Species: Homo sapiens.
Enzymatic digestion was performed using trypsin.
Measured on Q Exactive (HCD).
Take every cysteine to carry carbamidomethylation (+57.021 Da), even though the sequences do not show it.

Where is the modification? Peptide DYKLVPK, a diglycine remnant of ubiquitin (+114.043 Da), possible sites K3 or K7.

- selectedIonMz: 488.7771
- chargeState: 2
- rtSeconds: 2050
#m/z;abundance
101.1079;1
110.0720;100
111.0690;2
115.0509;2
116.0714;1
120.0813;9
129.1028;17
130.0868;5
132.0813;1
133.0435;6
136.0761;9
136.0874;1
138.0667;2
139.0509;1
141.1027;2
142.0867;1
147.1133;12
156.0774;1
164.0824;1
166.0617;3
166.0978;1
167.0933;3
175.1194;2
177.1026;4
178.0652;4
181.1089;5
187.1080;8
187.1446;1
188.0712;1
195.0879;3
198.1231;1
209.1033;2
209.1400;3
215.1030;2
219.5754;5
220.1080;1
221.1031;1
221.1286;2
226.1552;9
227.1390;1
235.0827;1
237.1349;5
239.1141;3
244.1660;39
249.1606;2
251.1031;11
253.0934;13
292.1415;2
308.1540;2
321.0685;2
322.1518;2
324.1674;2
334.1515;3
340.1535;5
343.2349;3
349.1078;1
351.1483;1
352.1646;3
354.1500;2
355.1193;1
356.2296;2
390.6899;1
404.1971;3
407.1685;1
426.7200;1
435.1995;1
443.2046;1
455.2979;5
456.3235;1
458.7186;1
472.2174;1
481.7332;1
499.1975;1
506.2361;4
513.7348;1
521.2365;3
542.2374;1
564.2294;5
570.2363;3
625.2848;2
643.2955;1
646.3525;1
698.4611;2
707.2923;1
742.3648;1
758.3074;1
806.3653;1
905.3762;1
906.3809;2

The signal assigned to y(1) at 147.1133, y(2) at 244.1660 and b(3) at 521.2365 is compatible with K3 and not with K7. Answer: K3 (DYK[GG]LVPK).

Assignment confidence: confident, 99%
Peaks accounted for: 244.1660 = y(2) | 129.1028 = y(1)-H2O | 147.1133 = y(1) | 251.1031 = a(2) | 226.1552 = y(2)-H2O | 136.0761 = immonium Y | 455.2979 = K[GG]LV internal | 130.0868 = y(1)-NH3 | 521.2365 = b(3) | 343.2349 = y(3) | 698.4611 = y(5) | 227.1390 = y(2)-NH3 | 101.1079 = immonium K | 456.3235 = y(4)
Probable co-eluting peptide: HDVM[Oxidation]AHVHTFGHCCPK, charge 4, m/z 487.96; its peaks: 253.0934 = b(2) | 352.1646 = b(3) | 404.1971 = y(3) | 499.1975 = b(4) | 564.2294 = y(4) | 570.2363 = b(5) | 707.2923 = b(6) | 758.3074 = y(6) | 806.3653 = b(7) | 905.3762 = y(7)